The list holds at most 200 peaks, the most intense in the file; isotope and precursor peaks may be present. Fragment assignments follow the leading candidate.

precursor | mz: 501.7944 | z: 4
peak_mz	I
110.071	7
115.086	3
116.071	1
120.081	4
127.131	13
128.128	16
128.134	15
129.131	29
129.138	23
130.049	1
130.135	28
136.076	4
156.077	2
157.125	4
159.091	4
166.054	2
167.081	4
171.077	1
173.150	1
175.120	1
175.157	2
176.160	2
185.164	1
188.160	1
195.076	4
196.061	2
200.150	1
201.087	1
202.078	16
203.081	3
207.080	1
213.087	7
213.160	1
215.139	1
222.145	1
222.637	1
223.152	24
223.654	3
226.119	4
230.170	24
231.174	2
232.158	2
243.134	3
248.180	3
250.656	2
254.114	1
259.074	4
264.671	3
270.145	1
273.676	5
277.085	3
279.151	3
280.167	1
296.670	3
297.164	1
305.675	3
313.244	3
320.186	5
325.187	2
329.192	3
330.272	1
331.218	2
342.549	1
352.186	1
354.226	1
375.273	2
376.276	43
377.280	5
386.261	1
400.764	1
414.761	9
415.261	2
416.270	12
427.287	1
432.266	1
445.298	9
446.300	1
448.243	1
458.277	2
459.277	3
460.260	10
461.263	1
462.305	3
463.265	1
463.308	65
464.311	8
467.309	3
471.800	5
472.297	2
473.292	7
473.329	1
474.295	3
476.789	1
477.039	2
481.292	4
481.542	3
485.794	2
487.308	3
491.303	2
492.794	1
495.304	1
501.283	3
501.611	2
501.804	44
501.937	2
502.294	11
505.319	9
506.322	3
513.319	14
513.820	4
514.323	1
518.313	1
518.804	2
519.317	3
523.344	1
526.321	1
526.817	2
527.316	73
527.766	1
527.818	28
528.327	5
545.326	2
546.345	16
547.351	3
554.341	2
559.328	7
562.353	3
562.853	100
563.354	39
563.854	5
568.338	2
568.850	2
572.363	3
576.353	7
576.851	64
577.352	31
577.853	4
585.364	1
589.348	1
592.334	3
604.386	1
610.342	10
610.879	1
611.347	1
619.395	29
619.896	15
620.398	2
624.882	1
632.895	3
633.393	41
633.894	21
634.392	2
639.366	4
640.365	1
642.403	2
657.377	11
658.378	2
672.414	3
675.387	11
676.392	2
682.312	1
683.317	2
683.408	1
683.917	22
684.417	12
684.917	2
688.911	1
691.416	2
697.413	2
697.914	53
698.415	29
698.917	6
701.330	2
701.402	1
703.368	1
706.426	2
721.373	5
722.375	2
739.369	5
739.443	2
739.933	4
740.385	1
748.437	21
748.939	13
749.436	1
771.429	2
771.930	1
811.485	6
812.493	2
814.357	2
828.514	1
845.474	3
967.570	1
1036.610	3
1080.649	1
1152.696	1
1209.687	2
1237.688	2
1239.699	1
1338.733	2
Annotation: reporter (127.131), reporter (128.128), reporter (128.134), reporter (129.131), reporter (129.138), reporter (130.135), VL-CO internal (185.164), VL internal (213.160), LE-CO internal (215.139), y2-H2O++ (223.152), y2-H2O++ 13C (223.654), PQ internal (226.119), cleaved tag (230.170), cleaved tag 13C (231.174), y2++ (232.158), LE internal (243.134), EM[Oxidation]-H2O internal (259.074), y3-CH4SO++ (273.676), EM[Oxidation] internal (277.085), y3-H2O++ (296.670), y3-NH3++ (297.164), y3++ (305.675), PQV internal (325.187), b1+ (331.218), y1+ (376.276), y1+ 13C (377.280), b5++ (414.761), b5++ 13C (415.261), a2+ (432.266), y2-H2O+ (445.298), y2-H2O+ 13C (446.300), b2+ (460.260), b2+ 13C (461.263), y2+ (463.308), y2+ 13C (464.311), precursor-CH4SO++++ (485.794), LRPQ internal (495.304), b7-H2O++ (518.313), b7-NH3++ (518.804), b7++ (527.316), b7++ 13C (527.818), y3-CH4SO+ (546.345), y3-CH4SO+ 13C (547.351), b3+ (559.328), b8-NH3++ (568.338), b8++ (576.851), b8++ 13C (577.352), b8++ 13C2 (577.853), y3-H2O+ (592.334), y3+ (610.342), y3+ 13C (611.347), b9-NH3++ (624.882), b9++ (633.393), b9++ 13C (633.894), b9++ 13C2 (634.392), b4+ (672.414), y4-CH4SO+ (675.387), y4-CH4SO+ 13C (676.392), b10-H2O++ (688.911), b10++ (697.914), b10++ 13C (698.415), b10++ 13C2 (698.917), y4-H2O+ (721.373), y4-H2O+ 13C (722.375), b11++ (771.429), b11++ 13C (771.930), b5-NH3+ (811.485), b5-NH3+ 13C (812.493), b5+ (828.514), b8+ (1152.696)
Proposed sequence: [TMT6plex]-TEVLRPQVLEM[Oxidation]SK[TMT6plex] (prob. 99%)
Modified residues: a TMT 6/10/11-plex tag on the N-terminus, oxidation on M11 and a TMT 6/10/11-plex tag on K13
Chemical formula: C82[13C]8H156N20[15N]2O26S
Calculated monoisotopic mass: 2003.1491 Da
Mass error: -0.3 ppm
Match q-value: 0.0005
Protein match: asparagine synthase (glutamine-hydrolyzing) (EU348_15350, A0A411DQ89)
Residues the ladder does not order: P6-Q7

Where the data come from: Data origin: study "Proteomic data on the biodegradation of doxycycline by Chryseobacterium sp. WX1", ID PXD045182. The sample comes from Chryseobacterium sp. P567. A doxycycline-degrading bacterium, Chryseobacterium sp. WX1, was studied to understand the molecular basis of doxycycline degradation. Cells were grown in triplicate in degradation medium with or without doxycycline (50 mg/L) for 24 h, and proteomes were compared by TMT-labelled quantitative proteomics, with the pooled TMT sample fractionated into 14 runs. The peptides result from digestion with trypsin. Fragmentation by HCD; spectra measured on Orbitrap Exploris 480.